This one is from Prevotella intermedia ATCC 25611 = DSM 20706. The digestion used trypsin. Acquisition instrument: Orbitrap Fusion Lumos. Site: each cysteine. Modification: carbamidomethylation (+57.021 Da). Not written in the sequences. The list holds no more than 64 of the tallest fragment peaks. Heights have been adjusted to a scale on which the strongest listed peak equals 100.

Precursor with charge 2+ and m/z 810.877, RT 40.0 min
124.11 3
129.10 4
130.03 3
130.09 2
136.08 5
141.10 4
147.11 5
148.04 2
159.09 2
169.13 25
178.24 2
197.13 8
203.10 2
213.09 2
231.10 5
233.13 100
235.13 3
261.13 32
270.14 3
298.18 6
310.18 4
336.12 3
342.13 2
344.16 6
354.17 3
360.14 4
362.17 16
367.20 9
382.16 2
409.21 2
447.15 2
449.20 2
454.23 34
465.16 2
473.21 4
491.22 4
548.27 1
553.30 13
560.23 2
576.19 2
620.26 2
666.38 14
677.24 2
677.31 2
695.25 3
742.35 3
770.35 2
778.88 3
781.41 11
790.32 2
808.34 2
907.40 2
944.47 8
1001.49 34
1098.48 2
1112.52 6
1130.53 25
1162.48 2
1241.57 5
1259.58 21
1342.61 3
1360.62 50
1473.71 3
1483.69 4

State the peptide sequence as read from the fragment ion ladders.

The precursor ion (m/z 810.877, charge 2+) has a neutral mass of 1619.739 Da.

y ions in order from the C-terminus, measured from water plus a proton (19.018):
y1 147.11: +128.09 = K
y2 310.18: +163.07 = Y
y3 367.20: +57.02 = G
y4 454.23: +87.03 = S
y5 553.30: +99.07 = V
y6 666.38: +113.08 = L/I
y7 781.41: +115.03 = D
y8 944.47: +163.06 = Y
y9 1001.49: +57.02 = G
y10 1130.53: +129.04 = E
y11 1259.58: +129.05 = E
y12 1360.62: +101.04 = T
y13 1473.71: +113.09 = L/I
Last y -> MH+ (whole peptide): 147.04 = M(+15.99)

b series, reading in from the N-terminus, initial value a proton (1.007):
b2 261.13: +260.12 = a mass that would fit L/I + M(+15.99), or P + Y
b3 362.17: +101.04 = T
b4 491.22: +129.05 = E
b5 620.26: +129.04 = E

The match is M(ox)ITEEGYDLVSGYK (calculated mass 1619.739 Da). Note that the steps do not separate L from I.

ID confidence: 99%
Matched peaks:
ion	m/z
y1+	147.11
y2+	310.18
y3+	367.20
y4+	454.23
y5+	553.30
y6+	666.38
y7+	781.41
y8+	944.47
y9+	1001.49
y10+	1130.53
y11+	1259.58
y12+	1360.62
y13+	1473.71
b2+	261.13
b3+	362.17
b4+	491.22
b5+	620.26
y1-H2O+	129.10
y1-NH3+	130.09
y10-H2O+	1112.52
y11-H2O+	1241.57
y12-H2O+	1342.61
b2-CH4SO+	197.13
b3-CH4SO+	298.18
b3-H2O+	344.16
b4-H2O+	473.21
a2+	233.13
p-CH4SO++	778.88
internal TE-CO	203.10
internal TE-H2O	213.09
internal TE	231.10
internal GYD	336.12
internal TEE-H2O	342.13
internal TEE	360.14
internal GYDL	449.20
internal EGYD	465.16
immonium Y	136.08